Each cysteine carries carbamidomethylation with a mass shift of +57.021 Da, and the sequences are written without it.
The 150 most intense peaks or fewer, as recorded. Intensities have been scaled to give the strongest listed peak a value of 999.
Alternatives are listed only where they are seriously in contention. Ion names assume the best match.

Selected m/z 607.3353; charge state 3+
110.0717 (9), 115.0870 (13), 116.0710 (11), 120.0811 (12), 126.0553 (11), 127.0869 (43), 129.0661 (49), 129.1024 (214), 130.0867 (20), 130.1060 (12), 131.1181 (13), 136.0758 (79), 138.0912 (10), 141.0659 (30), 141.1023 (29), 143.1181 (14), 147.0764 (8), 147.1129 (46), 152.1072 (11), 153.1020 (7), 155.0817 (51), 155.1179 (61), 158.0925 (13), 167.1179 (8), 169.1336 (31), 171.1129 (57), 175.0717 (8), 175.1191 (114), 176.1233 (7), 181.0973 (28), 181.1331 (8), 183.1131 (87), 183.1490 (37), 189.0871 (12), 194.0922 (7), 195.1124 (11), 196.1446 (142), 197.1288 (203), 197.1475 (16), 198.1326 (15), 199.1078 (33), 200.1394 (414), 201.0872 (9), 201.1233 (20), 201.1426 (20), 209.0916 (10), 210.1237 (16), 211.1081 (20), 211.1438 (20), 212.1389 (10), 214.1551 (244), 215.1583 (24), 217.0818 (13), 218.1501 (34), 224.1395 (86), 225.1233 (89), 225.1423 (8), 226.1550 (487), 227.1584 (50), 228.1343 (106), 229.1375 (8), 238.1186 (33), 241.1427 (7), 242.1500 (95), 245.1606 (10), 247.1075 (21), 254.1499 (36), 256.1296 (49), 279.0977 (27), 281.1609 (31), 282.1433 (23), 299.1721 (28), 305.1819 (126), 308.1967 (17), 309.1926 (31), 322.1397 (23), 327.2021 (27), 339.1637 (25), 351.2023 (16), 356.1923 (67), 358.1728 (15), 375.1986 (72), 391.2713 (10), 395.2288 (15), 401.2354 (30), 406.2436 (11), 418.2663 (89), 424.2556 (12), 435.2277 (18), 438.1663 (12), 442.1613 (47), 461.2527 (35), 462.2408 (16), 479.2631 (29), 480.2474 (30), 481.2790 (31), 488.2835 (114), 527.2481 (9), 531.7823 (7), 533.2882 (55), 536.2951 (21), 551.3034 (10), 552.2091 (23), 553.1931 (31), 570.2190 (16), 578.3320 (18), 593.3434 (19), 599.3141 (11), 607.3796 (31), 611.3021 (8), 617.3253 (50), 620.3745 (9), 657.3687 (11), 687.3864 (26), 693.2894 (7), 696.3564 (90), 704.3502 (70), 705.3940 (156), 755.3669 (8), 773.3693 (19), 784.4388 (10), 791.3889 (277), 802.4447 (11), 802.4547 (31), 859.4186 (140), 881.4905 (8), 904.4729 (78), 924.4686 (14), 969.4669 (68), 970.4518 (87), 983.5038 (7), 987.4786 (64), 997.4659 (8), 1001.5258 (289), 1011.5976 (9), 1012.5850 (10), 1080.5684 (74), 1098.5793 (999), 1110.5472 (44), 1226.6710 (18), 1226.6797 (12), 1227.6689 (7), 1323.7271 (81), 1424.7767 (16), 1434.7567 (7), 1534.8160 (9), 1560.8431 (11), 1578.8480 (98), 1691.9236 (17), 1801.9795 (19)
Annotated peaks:
175.12  y1 +R
375.20  y3 +AE
488.28  y4 +L
617.33  y5 +E
704.35  y6 +S
791.39  y7 +S
904.47  y8 +L
1001.53  y9 +P
1098.58  y10 +P
1226.67  y11 +K
1323.73  y12 +P
1424.78  y13 +T
1578.85  y15 +GP
1691.92  y16 +L
242.15  b2 +QL
299.17  b3 +G
158.09  y1-NH3
358.17  y3-NH3
599.31  y5-H2O
1080.57  y10-H2O
1560.84  y15-H2O
224.14  b2-H2O
225.12  b2-NH3
281.16  b3-H2O
282.14  b3-NH3
479.26  b5-H2O
480.25  b5-NH3
705.39  b7-NH3
802.44  b8-NH3
401.24  b8-H2O++
1011.60  b10-H2O
1012.59  b10-NH3
214.16  a2
127.09  int GP-CO
143.12  int LG-CO
147.08  int SS-CO
155.08  int GP
167.12  int PP-CO
171.11  int LG
175.07  int SS
181.10  int PT-H2O
183.11  int LS-H2O
183.15  int PL-CO
189.09  int SE-CO
195.11  int PP
199.11  int PT
201.09  int AE
201.12  int LS
211.14  int PL
217.08  int SE
226.16  int PK
238.12  int GPT-H2O
256.13  int GPT
308.20  int PPL
309.19  int TPK-H2O
327.20  int TPK
395.23  int PPLS
424.26  int PTPK
611.30  int PPLSSE
620.37  int PKPPLS
176.12  y1 M+1
215.16  a2 M+1
225.14  b2-H2O M+1
227.16  int PK M+1
1227.67  y11 M+1
Match: QLGPTPKPPLSSELAER
Confidence: 99%
Could also be: -
Mods: none
Calculated monoisotopic mass: 1818.9840 Da
Mass error: +0.1 ppm
Neutral mass: 1818.984 Da
Residues the ladder does not order: A15-E16

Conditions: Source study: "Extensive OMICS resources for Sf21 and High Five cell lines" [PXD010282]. Species in the dataset: Spodoptera frugiperda and Trichoplusia ni. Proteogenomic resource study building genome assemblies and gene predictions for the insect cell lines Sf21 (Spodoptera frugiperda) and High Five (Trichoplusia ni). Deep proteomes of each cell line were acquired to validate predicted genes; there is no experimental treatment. Digest: trypsin. Processing: isotope clusters collapsed and converted to charge 1; other peaks left as measured.